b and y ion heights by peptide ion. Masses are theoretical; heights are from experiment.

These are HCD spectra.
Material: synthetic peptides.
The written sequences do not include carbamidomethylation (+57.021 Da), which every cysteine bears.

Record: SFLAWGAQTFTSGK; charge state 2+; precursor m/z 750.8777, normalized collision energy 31
```
147.113 Th / 3 (y1)
204.134 Th / 8 (y2)
235.108 Th / 100 (b2)
291.166 Th / 15 (y3)
348.192 Th / 79 (b3)
392.214 Th / 23 (y4)
419.229 Th / 20 (b4)
539.282 Th / 15 (y5)
541.767 Th / 5 (y10++)
605.308 Th / 4 (b5)
640.330 Th / 18 (y6)
662.330 Th / 2 (b6)
733.367 Th / 2 (b7)
768.389 Th / 9 (y7)
839.426 Th / 13 (y8)
896.447 Th / 65 (y9)
1082.526 Th / 38 (y10)
1153.564 Th / 22 (y11)
1266.648 Th / 4 (y12)
```

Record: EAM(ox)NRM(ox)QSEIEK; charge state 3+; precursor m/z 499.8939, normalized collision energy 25
```
147.113 Th / 27 (y1)
201.087 Th / 5 (b2)
276.155 Th / 14 (y2)
303.161 Th / 9 (y5++)
389.239 Th / 16 (y3)
518.282 Th / 24 (y4)
518.758 Th / 37 (y8++)
555.221 Th / 9 (b9++)
575.780 Th / 100 (y9++)
605.314 Th / 73 (y5)
649.297 Th / 61 (y10++)
684.816 Th / 9 (y11++)
733.373 Th / 17 (y6)
880.408 Th / 11 (y7)
```

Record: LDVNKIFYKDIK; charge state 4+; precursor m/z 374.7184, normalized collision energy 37
```
147.113 Th / 100 (y1)
229.118 Th / 10 (b2)
260.197 Th / 79 (y2)
375.224 Th / 55 (y3)
503.319 Th / 18 (y4)
570.325 Th / 10 (b5)
666.382 Th / 17 (y5)
813.451 Th / 19 (y6)
926.535 Th / 9 (y7)
```

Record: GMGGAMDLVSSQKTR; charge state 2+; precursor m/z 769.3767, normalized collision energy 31
```
175.119 Th / 8 (y1)
189.069 Th / 9 (b2)
246.091 Th / 5 (b3)
276.167 Th / 12 (y2)
303.112 Th / 5 (b4)
374.149 Th / 17 (b5)
404.262 Th / 9 (y3)
459.772 Th / 5 (y8++)
505.190 Th / 6 (b6)
517.285 Th / 6 (y9++)
532.320 Th / 7 (y4)
582.806 Th / 20 (y10++)
618.324 Th / 11 (y11++)
619.352 Th / 20 (y5)
620.217 Th / 8 (b7)
646.835 Th / 14 (y12++)
675.346 Th / 48 (y13++)
682.321 Th / 2 (b14++)
706.384 Th / 100 (y6)
733.301 Th / 7 (b8)
740.866 Th / 6 (y14++)
805.453 Th / 69 (y7)
832.369 Th / 4 (b9)
918.537 Th / 43 (y8)
1033.564 Th / 62 (y9)
1164.604 Th / 41 (y10)
1235.641 Th / 8 (y11)
1292.663 Th / 4 (y12)
1349.684 Th / 17 (y13)
1363.634 Th / 1 (b14)
```

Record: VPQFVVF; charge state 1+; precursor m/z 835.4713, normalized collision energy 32
```
197.128 Th / 8 (b2)
265.155 Th / 7 (y2)
325.187 Th / 21 (b3)
472.255 Th / 100 (b4)
571.324 Th / 66 (b5)
670.392 Th / 14 (b6)
736.403 Th / 7 (y6)
```

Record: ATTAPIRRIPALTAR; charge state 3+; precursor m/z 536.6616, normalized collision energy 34
```
173.092 Th / 58 (b2)
175.119 Th / 100 (y1)
246.156 Th / 8 (y2)
274.140 Th / 8 (b3)
314.692 Th / 17 (y6++)
345.177 Th / 6 (b4)
347.204 Th / 10 (y3)
371.235 Th / 4 (y7++)
434.262 Th / 79 (b8++)
449.285 Th / 13 (y8++)
460.288 Th / 15 (y4)
490.804 Th / 13 (b9++)
531.325 Th / 42 (y5)
574.849 Th / 6 (b11++)
628.378 Th / 94 (y6)
632.404 Th / 33 (y11++)
667.923 Th / 25 (y12++)
681.914 Th / 27 (b13++)
717.433 Th / 33 (b14++)
718.446 Th / 37 (y13++)
741.462 Th / 19 (y7)
768.970 Th / 4 (y14++)
```

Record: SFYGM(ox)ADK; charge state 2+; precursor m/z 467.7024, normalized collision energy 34
```
147.113 Th / 15 (y1)
235.108 Th / 40 (b2)
262.140 Th / 30 (y2)
333.177 Th / 35 (y3)
350.652 Th / 5 (y6++)
480.212 Th / 10 (y4)
537.234 Th / 75 (y5)
700.297 Th / 100 (y6)
```

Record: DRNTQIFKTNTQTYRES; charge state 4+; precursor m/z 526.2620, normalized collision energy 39
```
106.050 Th / 13 (y1)
244.117 Th / 8 (b4++)
272.135 Th / 13 (b2)
277.632 Th / 2 (y4++)
308.146 Th / 6 (b5++)
328.156 Th / 2 (y5++)
364.688 Th / 2 (b6++)
386.178 Th / 26 (b3)
391.194 Th / 21 (y3)
483.248 Th / 2 (b12+++)
487.226 Th / 34 (b4)
552.793 Th / 8 (b9++)
554.257 Th / 58 (y4)
609.815 Th / 7 (b10++)
614.302 Th / 6 (y10++)
615.284 Th / 65 (b5)
623.318 Th / 2 (b15+++)
655.305 Th / 100 (y5)
660.339 Th / 5 (b11++)
687.836 Th / 3 (y11++)
728.369 Th / 24 (b6)
783.363 Th / 11 (y6)
875.437 Th / 21 (b7)
884.411 Th / 3 (y7)
998.454 Th / 6 (y8)
1003.532 Th / 5 (b8)
1099.501 Th / 11 (y9)
1227.596 Th / 2 (y10)
```